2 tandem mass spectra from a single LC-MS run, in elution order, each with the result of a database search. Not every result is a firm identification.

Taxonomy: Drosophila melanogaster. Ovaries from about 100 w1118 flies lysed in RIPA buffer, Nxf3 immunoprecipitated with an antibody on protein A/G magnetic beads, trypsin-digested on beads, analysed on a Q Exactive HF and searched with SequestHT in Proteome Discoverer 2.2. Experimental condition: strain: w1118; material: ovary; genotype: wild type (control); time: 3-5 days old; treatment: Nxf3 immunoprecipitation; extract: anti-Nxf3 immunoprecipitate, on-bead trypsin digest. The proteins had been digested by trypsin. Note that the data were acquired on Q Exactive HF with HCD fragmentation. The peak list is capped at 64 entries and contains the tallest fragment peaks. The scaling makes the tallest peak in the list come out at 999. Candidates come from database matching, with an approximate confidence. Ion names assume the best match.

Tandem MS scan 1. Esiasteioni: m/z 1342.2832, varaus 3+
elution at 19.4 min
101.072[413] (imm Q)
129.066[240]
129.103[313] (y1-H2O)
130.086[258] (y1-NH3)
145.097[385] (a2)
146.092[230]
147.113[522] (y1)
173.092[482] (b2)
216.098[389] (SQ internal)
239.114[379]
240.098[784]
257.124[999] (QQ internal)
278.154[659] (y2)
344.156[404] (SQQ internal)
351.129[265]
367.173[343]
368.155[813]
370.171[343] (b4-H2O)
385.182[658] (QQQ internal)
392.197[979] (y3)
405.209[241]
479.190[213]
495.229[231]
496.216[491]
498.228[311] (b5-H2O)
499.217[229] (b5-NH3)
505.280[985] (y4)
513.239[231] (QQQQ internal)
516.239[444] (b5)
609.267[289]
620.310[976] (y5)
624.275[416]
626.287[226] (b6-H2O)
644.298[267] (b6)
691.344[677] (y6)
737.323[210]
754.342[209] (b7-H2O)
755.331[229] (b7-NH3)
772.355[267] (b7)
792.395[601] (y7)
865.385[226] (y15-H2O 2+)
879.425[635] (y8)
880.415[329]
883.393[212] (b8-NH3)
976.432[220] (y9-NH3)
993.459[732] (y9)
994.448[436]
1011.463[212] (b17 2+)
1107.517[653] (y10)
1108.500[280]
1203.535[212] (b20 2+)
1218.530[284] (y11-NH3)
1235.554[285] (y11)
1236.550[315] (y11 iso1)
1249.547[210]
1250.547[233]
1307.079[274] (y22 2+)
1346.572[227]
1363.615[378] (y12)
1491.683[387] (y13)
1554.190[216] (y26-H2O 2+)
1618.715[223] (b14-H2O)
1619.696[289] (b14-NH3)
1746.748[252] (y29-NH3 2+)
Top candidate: TASQQQQQQQQQHSQQQ(+0.98)QQQQQQQNNSTADLNMK (prob. 15%); or TASQQQQQQQQQHSQ(+0.98)QQQQQQQQQNNSTADLNMK (prob. 15%); or TASQQQQQQQQQHSQQ(+0.98)QQQQQQQQNNSTADLNMK (prob. 15%); or TASQQQQQQQQQHSQQQQ(+0.98)QQQQQQNNSTADLNMK (prob. 10%)
Localization is not certain.
Neutral mass: 4023.828 Da

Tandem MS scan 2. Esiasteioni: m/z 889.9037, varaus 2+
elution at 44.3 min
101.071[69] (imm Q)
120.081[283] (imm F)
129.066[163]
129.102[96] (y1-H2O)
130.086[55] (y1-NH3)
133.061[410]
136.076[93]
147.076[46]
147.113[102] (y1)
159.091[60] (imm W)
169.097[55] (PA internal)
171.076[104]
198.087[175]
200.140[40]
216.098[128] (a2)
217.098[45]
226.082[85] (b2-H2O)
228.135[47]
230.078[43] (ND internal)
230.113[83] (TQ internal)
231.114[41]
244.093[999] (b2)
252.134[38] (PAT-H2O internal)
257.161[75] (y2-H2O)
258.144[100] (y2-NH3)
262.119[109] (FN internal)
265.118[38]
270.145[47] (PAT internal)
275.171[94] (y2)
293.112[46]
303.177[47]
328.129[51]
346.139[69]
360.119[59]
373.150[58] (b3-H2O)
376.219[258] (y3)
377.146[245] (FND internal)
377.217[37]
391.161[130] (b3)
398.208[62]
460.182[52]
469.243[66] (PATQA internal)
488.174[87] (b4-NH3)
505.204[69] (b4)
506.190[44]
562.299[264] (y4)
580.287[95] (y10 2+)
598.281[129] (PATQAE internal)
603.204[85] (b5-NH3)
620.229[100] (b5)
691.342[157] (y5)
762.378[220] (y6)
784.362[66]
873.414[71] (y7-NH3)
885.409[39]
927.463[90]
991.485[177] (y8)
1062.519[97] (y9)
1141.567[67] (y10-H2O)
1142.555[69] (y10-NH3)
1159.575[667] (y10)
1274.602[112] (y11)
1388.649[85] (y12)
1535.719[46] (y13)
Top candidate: N(+0.98)QFNDPATQAEWTQK (prob. 80%); or NQ(+0.98)FNDPATQAEWTQK (prob. 15%)
Localization is not certain.
Neutral mass: 1777.793 Da